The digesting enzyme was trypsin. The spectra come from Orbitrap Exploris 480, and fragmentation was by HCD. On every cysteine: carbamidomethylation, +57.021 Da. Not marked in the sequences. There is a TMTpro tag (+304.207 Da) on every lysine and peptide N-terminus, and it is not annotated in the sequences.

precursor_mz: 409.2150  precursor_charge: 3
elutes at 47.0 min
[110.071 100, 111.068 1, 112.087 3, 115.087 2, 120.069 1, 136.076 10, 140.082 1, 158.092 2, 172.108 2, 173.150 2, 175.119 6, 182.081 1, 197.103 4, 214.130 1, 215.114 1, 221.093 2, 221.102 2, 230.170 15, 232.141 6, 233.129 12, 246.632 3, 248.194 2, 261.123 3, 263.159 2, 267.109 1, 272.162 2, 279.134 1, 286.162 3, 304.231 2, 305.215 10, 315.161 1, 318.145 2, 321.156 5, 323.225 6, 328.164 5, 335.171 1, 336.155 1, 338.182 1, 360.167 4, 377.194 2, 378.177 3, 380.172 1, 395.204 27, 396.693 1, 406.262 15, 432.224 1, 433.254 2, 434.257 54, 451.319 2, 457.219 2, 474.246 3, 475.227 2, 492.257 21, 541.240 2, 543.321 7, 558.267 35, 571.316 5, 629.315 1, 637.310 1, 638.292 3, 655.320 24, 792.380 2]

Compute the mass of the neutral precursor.
The neutral mass is 1224.623 Da, from (m/z − 1.00728) × 3.

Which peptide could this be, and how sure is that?
EHPYGRY, 0.99

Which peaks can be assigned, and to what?
imm(H) 110.07
imm(R-17) 112.09
imm(Y) 136.08
y1 182.08
int. GR 214.13
int. YG 221.09
int. PY-28 233.13
int. PY 261.12
b2^2+ 286.16
intact tag 305.22
int. PYG 318.15
y2-17 321.16
y5^2+ 328.16
y2 338.18
y3-18 377.19
y3-17 378.18
y3 395.20
y6^2+ 396.69
a1 406.26
b1 434.26
int. PYGR 474.25
y4-17 541.24
a2 543.32
y4 558.27
b2 571.32
y5-17 638.29
y5 655.32
y6 792.38

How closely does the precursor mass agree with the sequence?
The m/z should be 409.2143 in theory, so the error is +1.6 ppm.

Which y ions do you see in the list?
y1, y2, y3, y4, y5 and y6.